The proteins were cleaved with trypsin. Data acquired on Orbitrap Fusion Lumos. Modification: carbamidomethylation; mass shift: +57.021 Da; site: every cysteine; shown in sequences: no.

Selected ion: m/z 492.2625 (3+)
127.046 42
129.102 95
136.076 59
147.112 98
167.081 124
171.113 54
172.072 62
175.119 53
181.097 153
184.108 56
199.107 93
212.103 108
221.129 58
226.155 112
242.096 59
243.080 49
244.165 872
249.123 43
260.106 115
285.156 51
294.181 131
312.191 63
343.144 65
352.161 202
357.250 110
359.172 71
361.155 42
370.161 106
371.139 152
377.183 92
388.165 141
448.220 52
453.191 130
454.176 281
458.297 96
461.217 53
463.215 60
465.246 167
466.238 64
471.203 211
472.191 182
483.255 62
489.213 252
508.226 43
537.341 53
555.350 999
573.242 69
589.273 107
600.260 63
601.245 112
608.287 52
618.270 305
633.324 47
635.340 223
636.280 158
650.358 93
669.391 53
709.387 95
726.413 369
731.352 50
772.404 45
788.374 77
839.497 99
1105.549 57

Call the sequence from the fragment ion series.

The neutral mass of the precursor (m/z 492.2625, 3+) is 1473.766 Da.

y series from the C-terminal end, starting value H2O + H+ (19.018):
y1 147.112: +128.094 = K
y2 244.165: +97.053 = P
y3 357.250: +113.085 = L/I
y4 458.297: +101.047 = T
y5 555.350: +97.053 = P
y6 669.391: +114.041 = N
y7 726.413: +57.022 = G
y8 839.497: +113.084 = L/I
Difference between MH+ and the last y ion: 635.28 = a gap, not read here

b ladder as read from the N-terminus, with a proton (1.007) as the base:
b2 260.106: +259.099 = possibly C(+57.02) + V, or M + Q (order not shown)
b3 388.165: +128.059 = Q
b4 489.213: +101.048 = T
b5 636.280: +147.067 = F

Result: <gap 259.099>QTFLGNPTLPK, incomplete where a mass is shown. L is written for L/I.

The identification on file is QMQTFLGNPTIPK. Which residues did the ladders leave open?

- QM: calculated 259.099, observed 259.099
Total: 1473.765 Da calculated, 1473.766 Da from the precursor.

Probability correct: 0.99
Assigned peaks:
147.11,y1
244.17,y2
357.25,y3
458.30,y4
555.35,y5
669.39,y6
726.41,y7
839.50,y8
260.11,b2
388.17,b3
489.21,b4
636.28,b5
129.10,y1-H2O
226.16,y2-H2O
537.34,y5-H2O
709.39,y7-NH3
242.10,b2-H2O
243.08,b2-NH3
371.14,b3-NH3
471.20,b4-H2O
618.27,b5-H2O
731.35,b6-H2O
788.37,b7-H2O
461.22,a4
608.29,a5
171.11,internal-LG
172.07,internal-GN
181.10,internal-PT-H2O
184.11,internal-NP-CO
199.11,internal-PT
212.10,internal-NP
221.13,internal-TF-CO
249.12,internal-TF
285.16,internal-LGN
294.18,internal-PTI-H2O
312.19,internal-PTI
343.14,internal-MQT-H2O
359.17,internal-QTF-H2O
361.16,internal-MQT
377.18,internal-QTF